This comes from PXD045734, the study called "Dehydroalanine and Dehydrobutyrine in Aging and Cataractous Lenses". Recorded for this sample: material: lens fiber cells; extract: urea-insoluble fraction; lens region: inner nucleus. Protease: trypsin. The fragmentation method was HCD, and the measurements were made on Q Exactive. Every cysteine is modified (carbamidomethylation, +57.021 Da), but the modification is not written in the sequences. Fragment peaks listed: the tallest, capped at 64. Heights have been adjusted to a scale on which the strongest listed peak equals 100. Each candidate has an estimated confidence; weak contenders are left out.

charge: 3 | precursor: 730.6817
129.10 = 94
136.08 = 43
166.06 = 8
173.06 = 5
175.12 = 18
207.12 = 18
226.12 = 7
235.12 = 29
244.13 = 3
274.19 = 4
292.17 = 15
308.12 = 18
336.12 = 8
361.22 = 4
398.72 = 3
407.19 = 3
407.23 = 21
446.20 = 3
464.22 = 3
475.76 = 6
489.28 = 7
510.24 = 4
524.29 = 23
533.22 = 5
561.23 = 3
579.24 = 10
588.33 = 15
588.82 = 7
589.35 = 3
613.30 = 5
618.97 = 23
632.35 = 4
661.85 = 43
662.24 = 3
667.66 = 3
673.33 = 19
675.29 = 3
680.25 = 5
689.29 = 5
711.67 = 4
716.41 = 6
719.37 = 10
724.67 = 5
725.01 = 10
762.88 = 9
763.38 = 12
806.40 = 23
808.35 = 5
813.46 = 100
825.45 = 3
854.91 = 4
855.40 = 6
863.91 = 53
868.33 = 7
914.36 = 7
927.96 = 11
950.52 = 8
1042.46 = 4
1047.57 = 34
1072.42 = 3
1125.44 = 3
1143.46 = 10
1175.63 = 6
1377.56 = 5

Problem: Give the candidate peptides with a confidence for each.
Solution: GDYKDSSDFGAPHPQVQSVR (0.99)

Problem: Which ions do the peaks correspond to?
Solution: [(136.08, "imm Y"), (173.06, "b2"), (175.12, "y1"), (207.12, "internal PH-CO"), (226.12, "internal PQ"), (235.12, "internal PH"), (244.13, "internal KD"), (274.19, "y2"), (292.17, "internal YK"), (308.12, "a3"), (336.12, "b3"), (361.22, "y3"), (398.72, "y7-NH3^2"), (407.19, "internal DYK"), (407.23, "y7^2"), (446.20, "b4-H2O"), (464.22, "b4"), (475.76, "y8^2"), (489.28, "y4"), (524.29, "y9^2"), (561.23, "b5-H2O"), (579.24, "b5"), (618.97, "y17^3"), (661.85, "y12^2"), (673.33, "y18^3"), (689.29, "b13^2"), (711.67, "y19^3"), (716.41, "y6"), (719.37, "y13^2"), (724.67, "parent-H2O^3"), (725.01, "parent-NH3^3"), (762.88, "y14^2"), (763.38, "y14^2 M+1"), (806.40, "y15^2"), (813.46, "y7"), (854.91, "y16-H2O^2"), (855.40, "y16-NH3^2"), (863.91, "y16^2"), (868.33, "b8"), (927.96, "y17^2"), (950.52, "y8"), (1047.57, "y9"), (1072.42, "b10"), (1125.44, "b11-H2O"), (1143.46, "b11"), (1175.63, "y11"), (1377.56, "b13")]